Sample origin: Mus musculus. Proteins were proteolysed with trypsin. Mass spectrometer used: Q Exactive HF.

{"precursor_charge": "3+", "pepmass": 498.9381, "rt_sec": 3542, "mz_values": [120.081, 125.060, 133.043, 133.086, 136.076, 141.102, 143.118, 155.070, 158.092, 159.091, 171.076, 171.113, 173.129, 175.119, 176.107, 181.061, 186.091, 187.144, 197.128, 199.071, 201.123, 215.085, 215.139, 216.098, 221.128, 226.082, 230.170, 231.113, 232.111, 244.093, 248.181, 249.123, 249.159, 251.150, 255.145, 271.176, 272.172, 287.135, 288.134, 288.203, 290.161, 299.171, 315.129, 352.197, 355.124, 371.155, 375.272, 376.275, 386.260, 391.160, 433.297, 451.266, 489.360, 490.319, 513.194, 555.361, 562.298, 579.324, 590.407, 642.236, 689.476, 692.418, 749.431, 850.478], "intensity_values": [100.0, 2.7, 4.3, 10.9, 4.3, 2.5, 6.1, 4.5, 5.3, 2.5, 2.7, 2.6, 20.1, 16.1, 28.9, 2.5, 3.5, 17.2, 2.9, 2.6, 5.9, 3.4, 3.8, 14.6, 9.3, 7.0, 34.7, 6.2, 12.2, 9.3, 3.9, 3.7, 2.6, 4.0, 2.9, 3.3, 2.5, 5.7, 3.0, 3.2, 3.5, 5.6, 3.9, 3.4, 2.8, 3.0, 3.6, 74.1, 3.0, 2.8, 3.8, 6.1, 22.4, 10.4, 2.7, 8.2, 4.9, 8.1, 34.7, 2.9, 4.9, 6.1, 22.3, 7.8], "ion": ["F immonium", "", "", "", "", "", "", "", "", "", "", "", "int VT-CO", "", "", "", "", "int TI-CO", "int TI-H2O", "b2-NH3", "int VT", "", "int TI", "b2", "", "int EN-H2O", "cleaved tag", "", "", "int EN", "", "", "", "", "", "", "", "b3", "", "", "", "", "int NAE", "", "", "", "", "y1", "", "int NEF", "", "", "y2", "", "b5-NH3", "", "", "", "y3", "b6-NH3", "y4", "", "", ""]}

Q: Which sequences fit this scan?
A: TNAENEFVTIK[+229.1629]
Probability correct: 99%
Not ruled out: none found

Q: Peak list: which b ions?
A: b2 and b3.

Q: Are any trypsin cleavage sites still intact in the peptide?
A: No.